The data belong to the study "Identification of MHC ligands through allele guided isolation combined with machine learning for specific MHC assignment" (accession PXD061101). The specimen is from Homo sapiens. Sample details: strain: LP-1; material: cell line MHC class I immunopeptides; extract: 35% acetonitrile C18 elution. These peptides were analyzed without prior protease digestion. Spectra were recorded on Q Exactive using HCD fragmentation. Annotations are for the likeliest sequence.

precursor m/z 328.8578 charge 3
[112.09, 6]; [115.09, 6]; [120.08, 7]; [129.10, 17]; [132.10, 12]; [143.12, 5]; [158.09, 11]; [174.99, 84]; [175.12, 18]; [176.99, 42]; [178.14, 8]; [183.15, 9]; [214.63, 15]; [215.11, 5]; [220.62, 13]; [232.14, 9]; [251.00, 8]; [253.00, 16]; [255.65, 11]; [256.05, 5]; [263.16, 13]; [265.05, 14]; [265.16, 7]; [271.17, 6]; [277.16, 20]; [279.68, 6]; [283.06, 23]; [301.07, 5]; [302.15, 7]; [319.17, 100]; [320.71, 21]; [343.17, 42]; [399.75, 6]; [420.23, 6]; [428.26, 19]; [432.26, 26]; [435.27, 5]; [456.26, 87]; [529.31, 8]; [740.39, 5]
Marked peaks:
175.12 → y1 +R
232.14 → y2 +G
319.17 → y3 +S
432.26 → y4 +L
529.31 → y5 +P
265.16 → y5++
399.75 → y7++ +RI
435.27 → y8++ +A
343.17 → b3 +DAR
456.26 → b4 +I
277.16 → b5++ +P
158.09 → y1-NH3
215.11 → y2-NH3
302.15 → y3-NH3
428.26 → a4
112.09 → imm(R-NH3)
Putative IDs:
* DARIPLSGR [99%]
Modified residues: none
Formula: C41H73N15O13
Bond coverage: 8 of 8
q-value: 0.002
From protein: Mitochondrial ribosome-associated GTPase 1 (MTG1, Q9BT17)
Protein positions: 57-65